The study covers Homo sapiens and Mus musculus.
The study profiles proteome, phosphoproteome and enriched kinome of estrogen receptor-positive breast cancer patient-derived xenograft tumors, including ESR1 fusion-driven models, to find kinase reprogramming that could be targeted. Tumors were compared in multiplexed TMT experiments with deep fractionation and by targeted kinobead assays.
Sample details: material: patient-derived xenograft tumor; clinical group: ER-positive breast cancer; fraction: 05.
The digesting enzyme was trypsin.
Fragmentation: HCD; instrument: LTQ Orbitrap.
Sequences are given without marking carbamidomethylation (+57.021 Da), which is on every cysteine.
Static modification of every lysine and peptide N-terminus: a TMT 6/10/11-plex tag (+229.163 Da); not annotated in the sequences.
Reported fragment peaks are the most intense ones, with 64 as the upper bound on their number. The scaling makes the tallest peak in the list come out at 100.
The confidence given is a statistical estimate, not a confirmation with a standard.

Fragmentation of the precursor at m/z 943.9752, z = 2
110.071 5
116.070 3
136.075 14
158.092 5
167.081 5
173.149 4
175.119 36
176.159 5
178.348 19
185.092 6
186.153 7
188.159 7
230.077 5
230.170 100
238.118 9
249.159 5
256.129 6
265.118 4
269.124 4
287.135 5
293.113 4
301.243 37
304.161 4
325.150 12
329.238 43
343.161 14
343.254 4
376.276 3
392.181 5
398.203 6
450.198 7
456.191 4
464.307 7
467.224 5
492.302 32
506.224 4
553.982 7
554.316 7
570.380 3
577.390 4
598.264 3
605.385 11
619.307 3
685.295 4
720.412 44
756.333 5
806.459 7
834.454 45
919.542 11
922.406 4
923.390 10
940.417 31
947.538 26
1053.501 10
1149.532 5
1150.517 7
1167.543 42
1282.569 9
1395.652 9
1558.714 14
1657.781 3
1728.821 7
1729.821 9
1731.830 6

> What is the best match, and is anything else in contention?
VYLDNLPSASMYER (prob. 0.99)

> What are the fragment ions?
136.08 is imm. Y; 158.09 is y1-NH3; 167.08 is int(PS-H2O); 175.12 is y1; 185.09 is int(PS); 230.08 is int(DN); 230.17 is whole tag; 238.12 is int(PSA-H2O); 256.13 is int(PSA); 265.12 is int(YE-CO); 287.14 is y2-NH3; 293.11 is int(YE); 301.24 is a1; 304.16 is y2; 329.24 is b1; 343.16 is int(LDN); 392.18 is int(YLD); 450.20 is y3-NH3; 464.31 is a2; 467.22 is y3; 492.30 is b2; 506.22 is int(YLDN); 577.39 is a3; 598.26 is y4; 605.39 is b3; 685.30 is y5; 720.41 is b4; 756.33 is y6; 806.46 is a5; 834.45 is b5; 919.54 is a6; 922.41 is y8-H2O; 923.39 is y8-NH3; 940.42 is y8; 947.54 is b6; 1053.50 is y9; 1149.53 is y10-H2O; 1150.52 is y10-NH3; 1167.54 is y10; 1282.57 is y11; 1395.65 is y12; 1558.71 is y13

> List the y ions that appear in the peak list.
y1, y2, y3, y4, y5, y6, y8, y9, y10, y11, y12 and y13.

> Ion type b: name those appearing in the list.
b1, b2, b3, b4, b5 and b6.

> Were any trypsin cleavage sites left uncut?
Missed cleavages: none.